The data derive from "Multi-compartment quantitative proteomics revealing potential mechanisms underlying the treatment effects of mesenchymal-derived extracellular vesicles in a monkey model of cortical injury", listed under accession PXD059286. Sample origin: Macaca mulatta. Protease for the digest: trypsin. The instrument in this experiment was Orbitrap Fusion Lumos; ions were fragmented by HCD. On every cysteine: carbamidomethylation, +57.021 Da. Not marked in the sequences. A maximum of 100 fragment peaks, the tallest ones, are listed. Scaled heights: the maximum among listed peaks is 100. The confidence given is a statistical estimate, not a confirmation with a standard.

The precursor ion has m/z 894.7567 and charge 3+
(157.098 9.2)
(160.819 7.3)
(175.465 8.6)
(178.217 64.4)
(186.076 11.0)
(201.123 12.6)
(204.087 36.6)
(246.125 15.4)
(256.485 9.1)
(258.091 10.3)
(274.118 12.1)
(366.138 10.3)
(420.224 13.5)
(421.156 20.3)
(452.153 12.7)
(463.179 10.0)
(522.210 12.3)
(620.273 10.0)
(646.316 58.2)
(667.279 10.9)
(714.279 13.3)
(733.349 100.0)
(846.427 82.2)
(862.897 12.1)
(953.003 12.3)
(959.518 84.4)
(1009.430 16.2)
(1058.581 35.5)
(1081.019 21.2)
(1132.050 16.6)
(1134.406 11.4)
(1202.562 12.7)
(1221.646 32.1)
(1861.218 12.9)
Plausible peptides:
#1 SWM[Oxidation]TPCPEEKAQYVLISPEASSR	very high, 99%
Chemical formula: C116H180N30O39S2; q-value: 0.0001; Measured neutral mass: 2681.248 Da
Matched peaks:
- 420.224: y4
- 646.316: y6
- 733.349: y7
- 846.427: y8
- 959.518: y9
- 1058.581: y10
- 1221.646: y11
- 1081.019: y19^2
- 274.118: b2
- 421.156: b3
- 522.210: b4
- 1134.406: b9
- 667.279: b11^2
- 1202.562: b21-NH3^2
- 246.125: a2
- 201.123: int(IS)
- 258.091: int(PC)